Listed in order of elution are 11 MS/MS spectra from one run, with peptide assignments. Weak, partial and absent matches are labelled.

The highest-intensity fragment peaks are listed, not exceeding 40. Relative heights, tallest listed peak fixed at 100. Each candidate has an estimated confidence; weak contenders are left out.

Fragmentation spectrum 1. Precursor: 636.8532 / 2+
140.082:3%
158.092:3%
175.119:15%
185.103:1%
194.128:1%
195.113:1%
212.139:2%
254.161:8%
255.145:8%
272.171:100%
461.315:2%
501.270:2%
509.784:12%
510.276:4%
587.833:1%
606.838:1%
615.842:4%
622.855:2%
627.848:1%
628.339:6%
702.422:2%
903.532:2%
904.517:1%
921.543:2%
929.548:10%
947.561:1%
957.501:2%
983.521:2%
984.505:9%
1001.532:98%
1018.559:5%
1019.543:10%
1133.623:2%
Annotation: -
Shortlist: no confident match
Measured neutral mass: 1271.692 Da

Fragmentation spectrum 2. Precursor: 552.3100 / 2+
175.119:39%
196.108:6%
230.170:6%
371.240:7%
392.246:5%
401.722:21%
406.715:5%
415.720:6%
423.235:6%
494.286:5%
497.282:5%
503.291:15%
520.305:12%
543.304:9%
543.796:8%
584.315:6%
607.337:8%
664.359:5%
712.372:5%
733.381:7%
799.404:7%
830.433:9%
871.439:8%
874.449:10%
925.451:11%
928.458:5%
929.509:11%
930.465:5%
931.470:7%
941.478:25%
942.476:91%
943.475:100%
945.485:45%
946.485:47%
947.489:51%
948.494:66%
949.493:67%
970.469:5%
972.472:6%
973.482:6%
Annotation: y1 at 175.119; y3 at 371.240; b1 at 392.246; y4-NH3 at 423.235; y5 at 497.282; b2 at 520.305; p-H2O^2 at 543.304; p-NH3^2 at 543.796; y6 at 584.315; b3 at 607.337; b4 at 664.359; y7 at 712.372; b5 at 733.381; b6 at 830.433; b7 at 929.509
Shortlist:
1. (tmtpro)-SQSGS(-h2o)PVR - probable, 90%
Modified residues: a TMTpro tag on the N-terminus and dehydration on S5; Protein match: Protein TANC2 (TANC2, Q9HCD6); Measured neutral mass: 1102.605 Da

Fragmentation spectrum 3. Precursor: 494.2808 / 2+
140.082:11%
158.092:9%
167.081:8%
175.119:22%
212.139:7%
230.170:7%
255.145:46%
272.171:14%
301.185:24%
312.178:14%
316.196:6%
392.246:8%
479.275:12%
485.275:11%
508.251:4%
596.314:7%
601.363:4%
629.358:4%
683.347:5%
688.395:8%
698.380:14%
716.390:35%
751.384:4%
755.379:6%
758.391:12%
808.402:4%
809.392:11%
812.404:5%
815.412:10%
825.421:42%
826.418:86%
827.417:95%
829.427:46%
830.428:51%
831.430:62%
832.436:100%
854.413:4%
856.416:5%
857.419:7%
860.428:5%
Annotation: y1-NH3 at 158.092; y1 at 175.119; y2-NH3 at 255.145; y2 at 272.171; b1 at 392.246; p-H2O^2 at 485.275; y5-NH3 at 508.251; y6 at 596.314; b4-H2O at 629.358; a5 at 688.395; b5-H2O at 698.380; b5 at 716.390
Shortlist:
1. (tmtpro)-SASPS(-h2o)PR - possible, 45%
2. (tmtpro)-SAS(-h2o)PSPR - possible, 45%
Measured neutral mass: 986.547 Da

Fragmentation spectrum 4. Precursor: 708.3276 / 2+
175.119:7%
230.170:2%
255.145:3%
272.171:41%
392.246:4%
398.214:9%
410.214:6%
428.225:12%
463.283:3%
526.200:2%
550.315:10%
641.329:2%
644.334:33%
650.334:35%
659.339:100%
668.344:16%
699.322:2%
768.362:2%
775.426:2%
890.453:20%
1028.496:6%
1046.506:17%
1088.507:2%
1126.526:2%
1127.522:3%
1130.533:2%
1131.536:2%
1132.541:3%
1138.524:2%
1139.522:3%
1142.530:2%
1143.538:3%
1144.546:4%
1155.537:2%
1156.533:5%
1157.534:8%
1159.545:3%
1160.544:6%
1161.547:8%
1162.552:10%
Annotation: y1 at 175.119; y2-NH3 at 255.145; y2 at 272.171; b1 at 392.246; y4-H3PO4 at 428.225; b2 at 463.283; y4 at 526.200; b3 at 550.315; p-H3PO4^2 at 659.339; p-H2O^2 at 699.322; y7-H3PO4 at 768.362; b5 at 775.426; b6 at 890.453; b8-H3PO4 at 1046.506
Shortlist:
1. (tmtpro)-SASPQDSS(ph)PR - probable, 95%
Modified residues: a TMTpro tag on the N-terminus and phosphorylation on S8; Protein match: Nuclear factor 1 B-type (NFIB, O00712); Measured neutral mass: 1414.641 Da; Specificity: one end was not made by the enzyme

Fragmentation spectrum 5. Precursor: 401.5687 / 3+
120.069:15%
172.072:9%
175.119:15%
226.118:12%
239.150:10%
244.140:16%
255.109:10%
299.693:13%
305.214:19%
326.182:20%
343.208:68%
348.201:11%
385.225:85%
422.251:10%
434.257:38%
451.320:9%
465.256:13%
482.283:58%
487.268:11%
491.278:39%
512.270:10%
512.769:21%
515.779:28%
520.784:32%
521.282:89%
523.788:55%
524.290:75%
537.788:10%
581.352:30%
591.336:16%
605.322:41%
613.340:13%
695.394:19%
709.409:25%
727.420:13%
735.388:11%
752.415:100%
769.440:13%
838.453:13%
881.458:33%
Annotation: int GN at 172.072; y1 at 175.119; y2 at 244.140; y5^2 at 299.693; whole tag at 305.214; y3-NH3 at 326.182; y3 at 343.208; y6-NH3^2 at 348.201; y7^2 at 385.225; b1 at 434.257; y4-NH3 at 482.283; b2 at 491.278; y5-NH3 at 581.352; b3 at 605.322; y6-NH3 at 695.394; y7-NH3 at 752.415; y7 at 769.440
Shortlist:
1. (tmtpro)-EGNVRVS(-h2o)R - probable, 90%
Modified residues: a TMTpro tag on the N-terminus and dehydration on S7; Measured neutral mass: 1201.684 Da

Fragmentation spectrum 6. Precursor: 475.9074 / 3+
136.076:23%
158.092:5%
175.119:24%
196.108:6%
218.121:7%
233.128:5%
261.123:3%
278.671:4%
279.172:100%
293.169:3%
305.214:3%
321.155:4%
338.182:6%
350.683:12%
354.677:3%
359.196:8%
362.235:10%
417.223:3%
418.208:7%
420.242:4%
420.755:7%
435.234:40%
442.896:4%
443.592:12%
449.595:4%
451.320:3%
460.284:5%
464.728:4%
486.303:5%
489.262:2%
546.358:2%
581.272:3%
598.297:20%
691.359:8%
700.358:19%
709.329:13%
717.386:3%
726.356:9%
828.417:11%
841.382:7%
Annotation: imm(Y) at 136.076; y1-NH3 at 158.092; y1 at 175.119; y3^2 at 218.121; int YP-CO at 233.128; int YP at 261.123; whole tag at 305.214; y2-NH3 at 321.155; y2 at 338.182; b1 at 362.235; y3-H2O at 417.223; y3-NH3 at 418.208; y3 at 435.234; a3 at 460.284; y4-NH3 at 581.272; y4 at 598.297; b5 at 700.358; y5-NH3 at 709.329; y5 at 726.356; b6 at 828.417; y6 at 841.382
Shortlist:
1. (tmtpro)-GGS(-h2o)PDQYPYR - likely, 80%
Measured neutral mass: 1424.700 Da

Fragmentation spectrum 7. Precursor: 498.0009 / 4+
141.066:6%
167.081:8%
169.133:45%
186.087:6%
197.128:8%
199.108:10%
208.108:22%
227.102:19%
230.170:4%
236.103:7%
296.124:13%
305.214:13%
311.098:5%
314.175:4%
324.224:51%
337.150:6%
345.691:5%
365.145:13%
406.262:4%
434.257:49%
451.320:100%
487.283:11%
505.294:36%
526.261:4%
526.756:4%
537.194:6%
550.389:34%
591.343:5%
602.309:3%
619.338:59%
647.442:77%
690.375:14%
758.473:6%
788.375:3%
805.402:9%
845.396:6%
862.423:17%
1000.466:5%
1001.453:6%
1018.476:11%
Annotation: int PV-CO at 169.133; int AN at 186.087; int PV at 197.128; int PE-CO at 199.108; int PE at 227.102; whole tag at 305.214; y3^2 at 324.224; a1 at 406.262; b1 at 434.257; y1 at 451.320; b2-H2O at 487.283; b2 at 505.294; y2 at 550.389; a3 at 591.343; b3-NH3 at 602.309; b3 at 619.338; y3 at 647.442; b4 at 690.375; y4-H2O at 758.473; b5-NH3 at 788.375; b5 at 805.402; b6-NH3 at 845.396; b6 at 862.423; b8-H3PO4 at 1018.476
Shortlist:
1. (tmtpro)-EANAN(deam)GS(ph)SPEPVK(tmtpro) - probable, 85%
Modified residues: a TMTpro tag on the N-terminus, deamidation on N5, phosphorylation on S7 and a TMTpro tag on K13; Protein match: MAP7 domain-containing protein 1 (MAP7D1, Q3KQU3); Measured neutral mass: 1987.974 Da

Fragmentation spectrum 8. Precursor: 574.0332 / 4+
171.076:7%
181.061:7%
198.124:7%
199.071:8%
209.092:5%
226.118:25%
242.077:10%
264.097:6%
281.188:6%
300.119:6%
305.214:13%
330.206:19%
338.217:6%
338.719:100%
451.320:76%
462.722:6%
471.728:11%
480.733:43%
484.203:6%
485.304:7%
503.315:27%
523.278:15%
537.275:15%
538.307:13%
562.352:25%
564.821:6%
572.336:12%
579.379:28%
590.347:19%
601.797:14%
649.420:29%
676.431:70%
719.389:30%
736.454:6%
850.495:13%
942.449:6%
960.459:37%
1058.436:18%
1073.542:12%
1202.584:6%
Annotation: int PQ-CO at 198.124; int PQ at 226.118; whole tag at 305.214; y3-NH3^2 at 330.206; y3^2 at 338.719; y1 at 451.320; b2-H2O at 485.304; b2 at 503.315; a3 at 562.352; b3-H2O at 572.336; y2 at 579.379; b3 at 590.347; y3 at 676.431; b4 at 719.389; b7-H3PO4 at 960.459; b7 at 1058.436; b8-H3PO4 at 1073.542; b9-H3PO4 at 1202.584
Shortlist:
1. (tmtpro)-PTSEGS(ph)DIESTEPQK(tmtpro) - confident, 98%
Modified residues: a TMTpro tag on the N-terminus, phosphorylation on S6 and a TMTpro tag on K15; Protein match: La-related protein 7 (LARP7, Q4G0J3); Measured neutral mass: 2292.104 Da

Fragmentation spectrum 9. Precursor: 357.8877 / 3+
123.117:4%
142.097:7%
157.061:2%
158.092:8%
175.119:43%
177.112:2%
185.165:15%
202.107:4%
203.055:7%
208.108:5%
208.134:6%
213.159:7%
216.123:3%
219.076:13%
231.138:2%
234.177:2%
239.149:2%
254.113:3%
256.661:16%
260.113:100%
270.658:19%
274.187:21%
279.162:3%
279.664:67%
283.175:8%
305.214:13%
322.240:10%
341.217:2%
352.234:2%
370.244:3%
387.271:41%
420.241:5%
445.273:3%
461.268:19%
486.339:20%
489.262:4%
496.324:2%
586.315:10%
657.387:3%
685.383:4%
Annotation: y1-NH3 at 158.092; y1 at 175.119; y2 at 274.187; whole tag at 305.214; y3-NH3 at 370.244; y3 at 387.271; b1 at 420.241; a2 at 461.268; y4 at 486.339; b2 at 489.262; b3 at 586.315; a4 at 657.387; b4 at 685.383
Shortlist:
1. (tmtpro)-DS(-h2o)PVIVR - probable, 90%
Modified residues: a TMTpro tag on the N-terminus and dehydration on S2; Protein match: Protein capicua homolog (CIC, Q96RK0); Measured neutral mass: 1070.641 Da

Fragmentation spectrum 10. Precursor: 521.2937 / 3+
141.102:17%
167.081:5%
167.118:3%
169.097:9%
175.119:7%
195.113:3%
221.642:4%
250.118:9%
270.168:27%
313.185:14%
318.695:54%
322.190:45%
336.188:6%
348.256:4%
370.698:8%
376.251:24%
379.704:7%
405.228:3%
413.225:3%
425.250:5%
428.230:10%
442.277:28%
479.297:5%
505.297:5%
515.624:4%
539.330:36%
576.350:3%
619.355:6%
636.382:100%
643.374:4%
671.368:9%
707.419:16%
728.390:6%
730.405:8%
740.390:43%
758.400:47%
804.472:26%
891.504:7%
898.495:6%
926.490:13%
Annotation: int PA-CO at 141.102; int S(-h2o)P at 167.081; int PP-CO at 167.118; int PA at 169.097; y1 at 175.119; int PP at 195.113; y4^2 at 221.642; y5^2 at 270.168; y6^2 at 318.695; a1 at 348.256; b1 at 376.251; y4-NH3 at 425.250; y4 at 442.277; b2 at 505.297; y5 at 539.330; y6-NH3 at 619.355; y6 at 636.382; a4 at 643.374; b4 at 671.368; y7 at 707.419; a5 at 730.405; b5-H2O at 740.390; b5 at 758.400; y8 at 804.472; y9 at 891.504; a7 at 898.495; b7 at 926.490
Shortlist:
1. (tmtpro)-AES(-h2o)PSPAPPPGLR - probable, 85%
Modified residues: a TMTpro tag on the N-terminus and dehydration on S3; Protein match: Spindlin interactor and repressor of chromatin-binding protein (SPINDOC, Q9BUA3); Measured neutral mass: 1560.859 Da

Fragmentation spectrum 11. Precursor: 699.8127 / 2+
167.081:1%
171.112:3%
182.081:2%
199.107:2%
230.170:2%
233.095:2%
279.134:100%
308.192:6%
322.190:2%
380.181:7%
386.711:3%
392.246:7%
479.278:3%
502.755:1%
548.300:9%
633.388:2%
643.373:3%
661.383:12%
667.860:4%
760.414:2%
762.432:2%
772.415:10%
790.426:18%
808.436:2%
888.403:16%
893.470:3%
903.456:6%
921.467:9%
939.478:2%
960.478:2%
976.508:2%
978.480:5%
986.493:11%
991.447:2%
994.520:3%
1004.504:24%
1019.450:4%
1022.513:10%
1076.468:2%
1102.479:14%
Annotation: int TP-CO at 171.112; y1 at 182.081; int TP at 199.107; int MT at 233.095; y2 at 279.134; y3 at 380.181; b1 at 392.246; b2 at 479.278; b3-H3PO4 at 548.300; b4-H3PO4 at 661.383; b5-H3PO4 at 790.426; b5 at 888.403; b6-H3PO4 at 921.467; a6 at 991.447; b6 at 1019.450; b7-H3PO4 at 1022.513; b7-H2O at 1102.479
Shortlist:
1. (tmtpro)-SSS(ph)LEMTPY - confident, 98%
Modified residues: a TMTpro tag on the N-terminus and phosphorylation on S3; Protein match: GTPase-activating protein and VPS9 domain-containing protein 1 (GAPVD1, Q14C86); Measured neutral mass: 1397.611 Da; Specificity: one end was not made by the enzyme

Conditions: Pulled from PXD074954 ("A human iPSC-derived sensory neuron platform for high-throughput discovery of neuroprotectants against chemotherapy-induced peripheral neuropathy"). Sample from Homo sapiens. Cleaved with trypsin. Acquired on Orbitrap Ascend with HCD.